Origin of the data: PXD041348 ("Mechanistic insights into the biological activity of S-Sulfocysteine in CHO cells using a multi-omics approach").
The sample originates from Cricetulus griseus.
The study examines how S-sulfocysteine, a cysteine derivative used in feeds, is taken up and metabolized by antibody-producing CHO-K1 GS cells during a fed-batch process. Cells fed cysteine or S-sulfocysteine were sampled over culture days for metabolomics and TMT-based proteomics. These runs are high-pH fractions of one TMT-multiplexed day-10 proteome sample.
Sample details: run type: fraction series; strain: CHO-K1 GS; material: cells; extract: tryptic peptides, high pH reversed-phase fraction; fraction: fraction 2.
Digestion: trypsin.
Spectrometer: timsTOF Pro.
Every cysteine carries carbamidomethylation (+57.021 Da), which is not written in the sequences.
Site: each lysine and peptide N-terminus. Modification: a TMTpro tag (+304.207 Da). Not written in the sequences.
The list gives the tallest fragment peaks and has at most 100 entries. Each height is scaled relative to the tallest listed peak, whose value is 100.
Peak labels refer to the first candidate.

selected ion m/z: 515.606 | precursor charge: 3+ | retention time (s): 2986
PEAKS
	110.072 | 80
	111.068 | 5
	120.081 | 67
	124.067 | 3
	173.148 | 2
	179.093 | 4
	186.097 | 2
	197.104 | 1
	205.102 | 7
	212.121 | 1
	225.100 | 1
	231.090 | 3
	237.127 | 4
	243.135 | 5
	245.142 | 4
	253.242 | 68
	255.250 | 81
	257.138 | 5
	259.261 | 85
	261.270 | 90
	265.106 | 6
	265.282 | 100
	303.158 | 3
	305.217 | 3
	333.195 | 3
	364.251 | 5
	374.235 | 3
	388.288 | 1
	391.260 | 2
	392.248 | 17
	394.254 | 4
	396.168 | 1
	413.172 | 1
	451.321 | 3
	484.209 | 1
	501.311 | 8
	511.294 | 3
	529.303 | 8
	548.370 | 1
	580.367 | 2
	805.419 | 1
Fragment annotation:
451.321 → y1
580.367 → y2
392.248 → b1
529.303 → b2
805.419 → b4
511.294 → b2-18
364.251 → a1
501.311 → a2
110.072 → imm H
120.081 → imm F
305.217 → whole tag
Peptide call: SHFECEK (confidence 0.98)
Modifications: only the fixed ones
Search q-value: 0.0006
Residues the ladder does not order: F3-E4